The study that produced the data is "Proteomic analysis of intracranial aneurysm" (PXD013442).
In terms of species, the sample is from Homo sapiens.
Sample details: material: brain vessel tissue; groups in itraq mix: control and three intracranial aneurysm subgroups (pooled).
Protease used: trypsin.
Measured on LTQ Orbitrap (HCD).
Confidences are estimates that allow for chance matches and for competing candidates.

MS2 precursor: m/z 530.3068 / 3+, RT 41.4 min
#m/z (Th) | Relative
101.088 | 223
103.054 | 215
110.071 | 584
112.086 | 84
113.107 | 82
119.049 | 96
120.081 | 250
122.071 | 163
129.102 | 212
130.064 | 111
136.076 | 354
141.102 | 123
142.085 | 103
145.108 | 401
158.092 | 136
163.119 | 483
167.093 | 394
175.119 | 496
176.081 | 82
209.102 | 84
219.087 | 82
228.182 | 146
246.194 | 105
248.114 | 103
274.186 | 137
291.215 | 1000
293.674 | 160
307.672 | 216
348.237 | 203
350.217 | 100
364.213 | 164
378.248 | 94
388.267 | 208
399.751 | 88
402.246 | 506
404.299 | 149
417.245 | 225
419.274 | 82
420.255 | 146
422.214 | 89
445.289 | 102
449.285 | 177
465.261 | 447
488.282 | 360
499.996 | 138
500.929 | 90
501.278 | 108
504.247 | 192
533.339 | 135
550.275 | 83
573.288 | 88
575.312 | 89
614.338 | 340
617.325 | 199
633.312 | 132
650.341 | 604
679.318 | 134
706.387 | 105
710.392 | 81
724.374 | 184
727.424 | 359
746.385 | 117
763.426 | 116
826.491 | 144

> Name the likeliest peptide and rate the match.
(itraq4)-RPSEIVIGQC(pam)K(itraq4)
Confidence in the match: highly likely

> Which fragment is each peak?
112.086 -> imm R-NH3, 145.108 -> intact tag, 274.186 -> y1-NH3, 291.215 -> y1, 307.672 -> b4^2+, 364.213 -> b5^2+, 465.261 -> y2, 575.312 -> y3-H2O, 614.338 -> b4, 633.312 -> y4-NH3, 650.341 -> y4, 710.392 -> b5-NH3, 727.424 -> b5, 763.426 -> y5, 826.491 -> b6

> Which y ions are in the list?
y1, y2, y4 and y5.

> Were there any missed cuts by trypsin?
No missed sites.